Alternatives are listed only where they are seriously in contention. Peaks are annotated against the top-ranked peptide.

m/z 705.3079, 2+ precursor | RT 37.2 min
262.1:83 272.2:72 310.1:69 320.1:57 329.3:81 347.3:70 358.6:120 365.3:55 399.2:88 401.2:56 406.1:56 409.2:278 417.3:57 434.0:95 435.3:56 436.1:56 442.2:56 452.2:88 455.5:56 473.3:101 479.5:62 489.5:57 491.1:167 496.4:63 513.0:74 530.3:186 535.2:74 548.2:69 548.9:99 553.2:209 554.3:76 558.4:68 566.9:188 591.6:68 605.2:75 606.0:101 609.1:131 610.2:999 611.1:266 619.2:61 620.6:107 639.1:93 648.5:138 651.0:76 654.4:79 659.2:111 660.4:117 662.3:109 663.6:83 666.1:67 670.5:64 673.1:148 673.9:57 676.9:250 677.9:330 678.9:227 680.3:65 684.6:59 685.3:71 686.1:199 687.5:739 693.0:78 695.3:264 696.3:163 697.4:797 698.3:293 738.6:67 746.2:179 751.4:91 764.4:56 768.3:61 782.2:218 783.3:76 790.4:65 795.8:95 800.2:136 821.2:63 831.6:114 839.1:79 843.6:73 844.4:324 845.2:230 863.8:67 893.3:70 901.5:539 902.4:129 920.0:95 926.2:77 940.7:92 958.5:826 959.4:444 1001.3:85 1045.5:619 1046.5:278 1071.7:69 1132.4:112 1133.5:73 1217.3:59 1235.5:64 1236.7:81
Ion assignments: 262.1 y2; 347.3 b4-H2O; 365.3 b4; 409.2 y3; 452.2 b5; 491.1 b6-H2O; 496.4 y4; 535.2 y5-H2O; 548.2 b7-H2O; 553.2 y5; 554.3 y5 isotope; 566.9 y12^2; 610.2 y6; 611.1 y6 isotope; 648.5 y13^2; 676.9 y14^2; 680.3 y7-NH3; 685.3 a8; 695.3 b8-H2O; 697.4 y7; 698.3 y7 isotope; 800.2 b9; 844.4 y8; 901.5 y9; 902.4 y9 isotope; 958.5 y10; 959.4 y10 isotope; 1001.3 b12; 1045.5 y11; 1046.5 y11 isotope; 1132.4 y12; 1133.5 y12 isotope; 1235.5 b14
Sequences that fit:
#1 GGYSSGGFSGGSFSR [very high]
Modifications: none
Theoretical neutral mass: 1408.6008 Da
Precursor error: +0.3 ppm
Bond coverage: 14 of 14
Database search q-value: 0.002
Source protein: Keratin, type I cytoskeletal 10 (Krt10, P02535)
Species: Mus musculus
Precursor neutral mass: 1408.601 Da
Residues whose order the peaks leave open: none

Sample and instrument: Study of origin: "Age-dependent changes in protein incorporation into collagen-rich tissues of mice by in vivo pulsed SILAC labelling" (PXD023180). Species: Mus musculus. Recorded for this sample: treatment: pulsed SILAC heavy lysine diet. Protease: trypsin. MS/MS fragmentation: CID. Low-resolution MS/MS; allow 0.5 m/z on fragment masses.